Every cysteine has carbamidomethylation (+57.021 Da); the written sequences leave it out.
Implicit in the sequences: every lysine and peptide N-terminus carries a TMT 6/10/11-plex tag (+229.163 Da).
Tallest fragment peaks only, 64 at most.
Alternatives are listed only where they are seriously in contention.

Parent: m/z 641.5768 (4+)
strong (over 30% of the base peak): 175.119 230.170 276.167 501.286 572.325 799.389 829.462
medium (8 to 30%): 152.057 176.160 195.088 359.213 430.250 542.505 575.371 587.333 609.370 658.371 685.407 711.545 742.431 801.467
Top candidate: EAAALGSHGSCSSEVEKETR
Conf.: very strong
Mass error: +1.2 ppm | Matched intensity: 85% | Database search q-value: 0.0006 | Protein's organism: Mus musculus | Observed mass: 2562.278 Da
Assignments: 175.119 is y1 | 195.088 is int. HG | 230.170 is intact tag | 276.167 is y2 | 359.213 is b1 | 430.250 is b2 | 501.286 is b3 | 572.325 is b4 | 685.407 is b5 | 742.431 is b6 | 799.389 is y12^2 | 801.467 is a7 | 829.462 is b7

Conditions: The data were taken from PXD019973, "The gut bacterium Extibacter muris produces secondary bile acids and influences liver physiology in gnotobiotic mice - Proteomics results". The sample was sourced from Mus musculus. Conditions of this sample: material: liver. Proteins were cut into peptides with trypsin. The experiment used Q Exactive HF as its mass spectrometer.